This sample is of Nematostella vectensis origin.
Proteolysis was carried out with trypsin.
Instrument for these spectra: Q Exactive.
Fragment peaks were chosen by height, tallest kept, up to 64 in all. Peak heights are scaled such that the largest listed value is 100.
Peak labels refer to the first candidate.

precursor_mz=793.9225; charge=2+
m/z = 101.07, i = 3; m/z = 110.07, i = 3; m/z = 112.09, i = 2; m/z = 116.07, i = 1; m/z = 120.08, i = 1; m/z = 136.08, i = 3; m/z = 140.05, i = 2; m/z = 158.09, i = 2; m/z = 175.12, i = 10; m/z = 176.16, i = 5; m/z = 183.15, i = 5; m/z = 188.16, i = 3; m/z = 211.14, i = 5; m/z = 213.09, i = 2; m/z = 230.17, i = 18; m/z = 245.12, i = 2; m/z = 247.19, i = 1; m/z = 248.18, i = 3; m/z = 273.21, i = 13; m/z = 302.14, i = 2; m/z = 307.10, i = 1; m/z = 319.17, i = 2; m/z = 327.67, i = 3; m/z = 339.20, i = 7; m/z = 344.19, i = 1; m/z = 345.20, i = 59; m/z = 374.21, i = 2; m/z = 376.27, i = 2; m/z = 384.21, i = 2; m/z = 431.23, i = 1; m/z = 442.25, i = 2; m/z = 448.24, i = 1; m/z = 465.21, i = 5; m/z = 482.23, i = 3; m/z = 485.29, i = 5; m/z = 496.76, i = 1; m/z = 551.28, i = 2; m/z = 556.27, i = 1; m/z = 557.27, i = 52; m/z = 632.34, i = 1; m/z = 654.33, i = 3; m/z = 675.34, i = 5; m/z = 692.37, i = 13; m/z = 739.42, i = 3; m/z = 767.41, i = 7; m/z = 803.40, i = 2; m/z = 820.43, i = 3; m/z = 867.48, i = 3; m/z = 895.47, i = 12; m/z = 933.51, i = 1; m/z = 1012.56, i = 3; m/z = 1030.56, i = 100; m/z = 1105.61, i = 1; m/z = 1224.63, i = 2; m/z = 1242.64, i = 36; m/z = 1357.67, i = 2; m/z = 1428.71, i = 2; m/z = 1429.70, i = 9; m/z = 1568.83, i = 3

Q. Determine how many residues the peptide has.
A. Length: 12 residues.

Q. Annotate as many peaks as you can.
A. 175.12 y1 +R; 319.17 y3 +GS; 482.23 y4 +Y; 692.37 y6 +PI; 820.43 y7 +Q; 933.51 y8 +L; 1030.56 y9 +P; 1242.64 y11 +PD; 345.20 b1 +[+229.1629]-D; 442.25 b2 +P; 557.27 b3 +D; 654.33 b4 +P; 767.41 b5 +L; 895.47 b6 +Q; 1105.61 b8 +PI; 158.09 y1-NH3; 245.12 y2-NH3; 302.14 y3-NH3; 465.21 y4-NH3; 675.34 y6-NH3; 803.40 y7-NH3; 1012.56 y9-H2O; 1224.63 y11-H2O; 739.42 a5; 867.48 a6; 183.15 int. PL-CO; 211.14 int. PL; 213.09 int. PD; 339.20 int. PLQ; 374.21 int. PIY; 431.23 int. PIYG; 551.28 int. PDPLQ; 101.07 Imm-Q; 112.09 Imm-R-NH3; 136.08 Imm-Y; 230.17 whole tag

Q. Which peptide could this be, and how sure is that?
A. [+229.1629]-DPDPLQPIYGSR
Reliability: 99%
Lower-ranked matches: none close